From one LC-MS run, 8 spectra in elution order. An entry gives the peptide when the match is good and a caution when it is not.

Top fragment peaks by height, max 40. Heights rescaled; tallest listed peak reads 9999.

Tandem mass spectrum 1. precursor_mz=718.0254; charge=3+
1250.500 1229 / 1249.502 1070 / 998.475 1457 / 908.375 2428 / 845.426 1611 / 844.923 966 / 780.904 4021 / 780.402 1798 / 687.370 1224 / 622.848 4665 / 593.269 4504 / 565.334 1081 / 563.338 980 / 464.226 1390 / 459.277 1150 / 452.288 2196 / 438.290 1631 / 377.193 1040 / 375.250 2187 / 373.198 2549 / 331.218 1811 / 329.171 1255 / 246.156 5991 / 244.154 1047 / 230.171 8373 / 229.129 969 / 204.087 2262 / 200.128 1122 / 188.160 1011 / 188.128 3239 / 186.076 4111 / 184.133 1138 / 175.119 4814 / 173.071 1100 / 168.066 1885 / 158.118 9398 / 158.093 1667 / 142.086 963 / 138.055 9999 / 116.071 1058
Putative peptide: (tmt)-TQSK(tmt)PEDEADEW(diox)AR
Estimated confidence: 0.90
Peaks accounted for:
m/z 230.171: cleaved tag
m/z 246.156: y2
m/z 175.119: y1
m/z 622.848: b7^2
m/z 593.269: y4
m/z 908.375: y7
m/z 452.288: b4^2
m/z 331.218: b1
m/z 780.402: b10^2
m/z 158.093: y1-17
m/z 845.426: b11^2 M+1
m/z 464.226: y3
m/z 1250.500: y10 M+1
m/z 687.370: b8^2
m/z 459.277: b2
m/z 565.334: b6^2
m/z 1249.502: y10
m/z 229.129: y2-17
m/z 844.923: b11^2

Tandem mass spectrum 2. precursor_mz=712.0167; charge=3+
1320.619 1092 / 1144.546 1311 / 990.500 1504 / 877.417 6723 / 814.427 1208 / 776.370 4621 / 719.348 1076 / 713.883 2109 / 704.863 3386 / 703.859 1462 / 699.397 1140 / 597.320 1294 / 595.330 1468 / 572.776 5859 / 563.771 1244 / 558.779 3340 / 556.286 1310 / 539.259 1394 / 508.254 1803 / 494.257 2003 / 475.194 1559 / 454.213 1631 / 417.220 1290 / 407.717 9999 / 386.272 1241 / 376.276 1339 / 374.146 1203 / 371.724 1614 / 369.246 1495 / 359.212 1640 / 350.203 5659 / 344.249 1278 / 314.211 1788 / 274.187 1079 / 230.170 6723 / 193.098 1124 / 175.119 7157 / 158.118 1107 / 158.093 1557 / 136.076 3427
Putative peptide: (tmt)-RPTDDGGSEITGYH(ox)VER
Estimated confidence: 0.70
Peaks accounted for:
m/z 407.717: b5^2
m/z 175.119: y1
m/z 230.170: cleaved tag
m/z 877.417: y7
m/z 572.776: b9^2
m/z 350.203: b4^2
m/z 776.370: y6
m/z 136.076: imm. Y
m/z 508.254: b8^2
m/z 475.194: int. TGYH(ox)
m/z 158.093: y1-17
m/z 990.500: y8
m/z 539.259: y4-17
m/z 1144.546: b9
m/z 556.286: y4
m/z 563.771: b9-18^2
m/z 386.272: b1
m/z 814.427: b5
m/z 374.146: int. GYH(ox)
m/z 699.397: b4
m/z 1320.619: y12
m/z 719.348: y5

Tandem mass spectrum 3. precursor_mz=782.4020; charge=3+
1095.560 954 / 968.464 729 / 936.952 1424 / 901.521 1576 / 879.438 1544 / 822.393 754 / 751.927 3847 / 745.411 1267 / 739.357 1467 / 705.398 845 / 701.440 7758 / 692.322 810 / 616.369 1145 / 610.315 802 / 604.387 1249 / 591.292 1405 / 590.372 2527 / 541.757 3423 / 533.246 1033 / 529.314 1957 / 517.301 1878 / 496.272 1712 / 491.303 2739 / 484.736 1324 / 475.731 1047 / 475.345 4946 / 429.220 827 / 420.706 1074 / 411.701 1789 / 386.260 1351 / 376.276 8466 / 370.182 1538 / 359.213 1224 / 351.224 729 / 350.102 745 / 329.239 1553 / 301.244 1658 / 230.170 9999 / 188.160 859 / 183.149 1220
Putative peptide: (tmt)-EHGGETQNVSDM(ox)IPLDK(tmt) at M+1
Estimated confidence: 0.99
Peaks accounted for:
m/z 230.170: cleaved tag
m/z 376.276: y1
m/z 701.440: y4
m/z 541.757: b8^2
m/z 491.303: y2
m/z 411.701: b6-18^2
m/z 496.272: b2
m/z 370.182: b5^2
m/z 739.357: b5
m/z 591.292: b9^2
m/z 484.736: b7^2
m/z 604.387: y3
m/z 359.213: b1
m/z 420.706: b6^2
m/z 475.731: b7-18^2
m/z 533.246: b8-17^2
m/z 692.322: b11^2
m/z 610.315: b4
m/z 350.102: int. SDM(ox)
m/z 351.224: y4^2
m/z 968.464: b7

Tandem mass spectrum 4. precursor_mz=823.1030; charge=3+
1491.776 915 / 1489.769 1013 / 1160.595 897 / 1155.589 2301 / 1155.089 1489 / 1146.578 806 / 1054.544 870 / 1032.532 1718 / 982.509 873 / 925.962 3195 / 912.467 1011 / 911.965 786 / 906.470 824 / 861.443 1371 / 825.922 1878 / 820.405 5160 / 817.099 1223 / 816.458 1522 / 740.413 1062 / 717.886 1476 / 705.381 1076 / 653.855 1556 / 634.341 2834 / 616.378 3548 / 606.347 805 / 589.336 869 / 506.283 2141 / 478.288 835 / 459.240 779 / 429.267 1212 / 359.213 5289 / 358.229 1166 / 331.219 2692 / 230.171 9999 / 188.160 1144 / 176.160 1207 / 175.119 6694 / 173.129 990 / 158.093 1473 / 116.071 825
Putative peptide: (tmt)-EFQADK(tmt)EQSEAELQTVR at M+1
Estimated confidence: 0.99
Peaks accounted for:
m/z 230.171: cleaved tag
m/z 175.119: y1
m/z 359.213: b1
m/z 820.405: b5
m/z 616.378: y5
m/z 925.962: b12^2
m/z 634.341: b3
m/z 331.219: a1
m/z 506.283: b2
m/z 825.922: b10^2
m/z 1032.532: y9
m/z 653.855: b7^2
m/z 816.458: y7
m/z 717.886: b8^2
m/z 158.093: y1-17
m/z 861.443: b11^2
m/z 817.099: p-17^3
m/z 705.381: b4
m/z 1160.595: y10
m/z 982.509: b13^2
m/z 1054.544: y16^2
m/z 589.336: b6^2
m/z 478.288: a2
m/z 606.347: a3

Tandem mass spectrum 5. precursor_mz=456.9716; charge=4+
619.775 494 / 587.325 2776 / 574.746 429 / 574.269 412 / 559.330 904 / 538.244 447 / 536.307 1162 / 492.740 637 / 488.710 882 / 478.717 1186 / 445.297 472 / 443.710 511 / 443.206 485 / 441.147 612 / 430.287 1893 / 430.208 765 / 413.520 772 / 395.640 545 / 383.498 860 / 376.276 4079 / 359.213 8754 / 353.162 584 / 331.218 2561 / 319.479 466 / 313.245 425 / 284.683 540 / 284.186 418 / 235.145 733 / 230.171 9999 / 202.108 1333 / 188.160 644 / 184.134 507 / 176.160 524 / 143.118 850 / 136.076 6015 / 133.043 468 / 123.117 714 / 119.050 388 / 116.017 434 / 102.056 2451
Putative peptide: (tmt)-EVEYVC(cam)ELC(cam)K(tmt) with a calcium ion in place of two protons (+37.947 Da); the site is not settled
Estimated confidence: 0.90
Peaks accounted for:
m/z 230.171: cleaved tag
m/z 359.213: b1
m/z 136.076: imm. Y
m/z 376.276: y1
m/z 587.325: b3
m/z 331.218: a1
m/z 102.056: imm. E
m/z 430.287: a2
m/z 536.307: y2
m/z 559.330: a3
m/z 488.710: y5^2
m/z 619.775: y7^2
m/z 133.043: imm. C(cam)
m/z 538.244: y6^2

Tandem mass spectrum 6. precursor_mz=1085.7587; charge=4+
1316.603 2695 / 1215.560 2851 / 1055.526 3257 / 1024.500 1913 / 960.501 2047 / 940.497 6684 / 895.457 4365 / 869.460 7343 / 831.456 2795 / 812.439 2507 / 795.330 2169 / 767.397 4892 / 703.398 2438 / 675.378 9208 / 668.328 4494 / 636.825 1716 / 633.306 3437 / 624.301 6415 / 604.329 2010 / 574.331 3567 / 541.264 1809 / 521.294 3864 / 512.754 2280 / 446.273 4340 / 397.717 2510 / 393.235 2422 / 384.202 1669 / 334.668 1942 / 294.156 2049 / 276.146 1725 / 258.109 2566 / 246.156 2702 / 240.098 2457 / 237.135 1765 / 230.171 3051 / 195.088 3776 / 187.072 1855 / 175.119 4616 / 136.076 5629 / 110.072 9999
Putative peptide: (tmt)-YQM(ox)VQEGTTAELLVHGVEQEDAGEYTC(cam)DAGHTQSIAR at M+1
Estimated confidence: 0.85
Peaks accounted for:
m/z 110.072: imm. H
m/z 675.378: y6
m/z 869.460: y8
m/z 940.497: y9
m/z 136.076: imm. Y
m/z 767.397: b4
m/z 175.119: y1
m/z 668.328: b3
m/z 895.457: b5
m/z 446.273: y4
m/z 521.294: b2
m/z 195.088: int. HG
m/z 574.331: y5
m/z 1055.526: y10
m/z 230.171: cleaved tag
m/z 1215.560: y11
m/z 831.456: b5-64
m/z 246.156: y2
m/z 1316.603: y12
m/z 258.109: int. QE
m/z 397.717: y7-18^2
m/z 812.439: y7
m/z 240.098: int. QE-18
m/z 703.398: b4-64
m/z 393.235: b1
m/z 294.156: int. VHG
m/z 960.501: b6-64
m/z 604.329: b3-64
m/z 1024.500: b6
m/z 187.072: int. EG
m/z 237.135: int. VH

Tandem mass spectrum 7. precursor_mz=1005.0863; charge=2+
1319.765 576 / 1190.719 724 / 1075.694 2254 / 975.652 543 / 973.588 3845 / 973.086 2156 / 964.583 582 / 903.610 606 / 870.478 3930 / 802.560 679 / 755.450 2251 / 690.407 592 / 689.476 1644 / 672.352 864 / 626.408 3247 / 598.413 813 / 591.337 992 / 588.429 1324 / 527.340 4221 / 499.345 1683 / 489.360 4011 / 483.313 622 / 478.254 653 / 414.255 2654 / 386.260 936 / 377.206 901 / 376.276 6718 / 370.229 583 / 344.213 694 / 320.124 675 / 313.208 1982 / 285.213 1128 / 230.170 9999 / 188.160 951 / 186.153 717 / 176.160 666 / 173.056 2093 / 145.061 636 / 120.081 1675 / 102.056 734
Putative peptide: (tmt)-M(ox)TLVEN(deam)TATLTVLK(tmt)
Estimated confidence: 0.99
Peaks accounted for:
m/z 230.170: cleaved tag
m/z 376.276: y1
m/z 527.340: b3-64
m/z 489.360: y2
m/z 870.478: b6-64
m/z 973.588: p-64^2 M+1
m/z 626.408: b4-64
m/z 414.255: b2-64
m/z 1075.694: y8
m/z 755.450: b5-64
m/z 973.086: p-64^2
m/z 689.476: y4
m/z 588.429: y3
m/z 591.337: b3
m/z 377.206: b1
m/z 102.056: imm. E
m/z 1190.719: y9
m/z 802.560: y5
m/z 478.254: b2
m/z 903.610: y6
m/z 690.407: b4
m/z 1319.765: y10

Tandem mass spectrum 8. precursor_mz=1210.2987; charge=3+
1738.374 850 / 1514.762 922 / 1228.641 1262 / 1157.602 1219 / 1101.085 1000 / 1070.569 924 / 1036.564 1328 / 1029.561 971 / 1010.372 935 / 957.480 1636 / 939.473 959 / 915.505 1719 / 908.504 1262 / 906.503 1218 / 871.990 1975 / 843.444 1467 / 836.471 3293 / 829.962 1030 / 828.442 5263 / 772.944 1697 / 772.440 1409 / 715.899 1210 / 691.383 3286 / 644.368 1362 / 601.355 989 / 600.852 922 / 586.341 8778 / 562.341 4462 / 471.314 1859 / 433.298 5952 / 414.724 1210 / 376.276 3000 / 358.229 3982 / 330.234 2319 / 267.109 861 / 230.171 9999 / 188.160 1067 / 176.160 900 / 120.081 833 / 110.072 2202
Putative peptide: (tmt)-QIDQEK(tmt)SE(me)LQASLEEAEASLEHEEGK(tmt)
Estimated confidence: 0.90
Peaks accounted for:
m/z 230.171: cleaved tag
m/z 586.341: b3
m/z 433.298: y2
m/z 828.442: y5
m/z 562.341: y3
m/z 358.229: b1
m/z 836.471: b10^2
m/z 691.383: y4
m/z 376.276: y1
m/z 330.234: a1
m/z 110.072: imm. H
m/z 871.990: b11^2
m/z 471.314: b2
m/z 915.505: b12^2
m/z 772.944: b9^2 M+1
m/z 957.480: y6
m/z 843.444: b5
m/z 772.440: b9^2
m/z 644.368: b7^2
m/z 1036.564: b14^2
m/z 1228.641: y9
m/z 1157.602: y8
m/z 906.503: b12-18^2
m/z 414.724: y5^2
m/z 715.899: b8^2
m/z 1101.085: b15^2
m/z 601.355: b6^2 M+1
m/z 939.473: y6-18
m/z 1070.569: y7
m/z 600.852: b6^2
m/z 267.109: int. EH

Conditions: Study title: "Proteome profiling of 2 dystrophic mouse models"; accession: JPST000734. Sample species: Mus musculus. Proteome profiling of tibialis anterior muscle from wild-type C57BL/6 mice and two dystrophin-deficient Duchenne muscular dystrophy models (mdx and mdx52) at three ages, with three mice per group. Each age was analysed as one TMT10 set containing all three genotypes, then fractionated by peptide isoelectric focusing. The proteins were cleaved with trypsin. Mass spectrometer Q Exactive, fragmentation HCD.